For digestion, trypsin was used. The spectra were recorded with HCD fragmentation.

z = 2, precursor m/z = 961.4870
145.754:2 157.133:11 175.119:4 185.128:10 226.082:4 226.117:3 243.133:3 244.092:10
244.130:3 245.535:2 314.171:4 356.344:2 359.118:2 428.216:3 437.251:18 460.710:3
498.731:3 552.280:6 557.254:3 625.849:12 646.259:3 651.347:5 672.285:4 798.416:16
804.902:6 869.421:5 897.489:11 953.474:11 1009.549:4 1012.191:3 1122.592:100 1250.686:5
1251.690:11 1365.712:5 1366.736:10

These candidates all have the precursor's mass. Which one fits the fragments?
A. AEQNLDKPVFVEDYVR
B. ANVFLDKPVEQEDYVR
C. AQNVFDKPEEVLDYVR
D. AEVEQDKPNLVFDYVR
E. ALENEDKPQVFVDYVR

E. Matched b and y ion counts: 4 for A, 3 for B, 4 for C, 10 for D and 17 for E.

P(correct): 99%
What each peak is: 157.133 -> a2; 175.119 -> y1; 185.128 -> b2; 226.082 -> EN-H2O internal; 226.117 -> PQ internal; 243.133 -> LE internal; 244.092 -> EN internal; 244.130 -> DK internal; 314.171 -> b3; 359.118 -> NED internal; 428.216 -> b4; 437.251 -> y3; 552.280 -> y4; 557.254 -> b5; 625.849 -> y10++; 651.347 -> y5; 672.285 -> b6; 798.416 -> y6; 804.902 -> y13++; 869.421 -> y14++; 897.489 -> y7; 1122.592 -> y9; 1250.686 -> y10; 1365.712 -> y11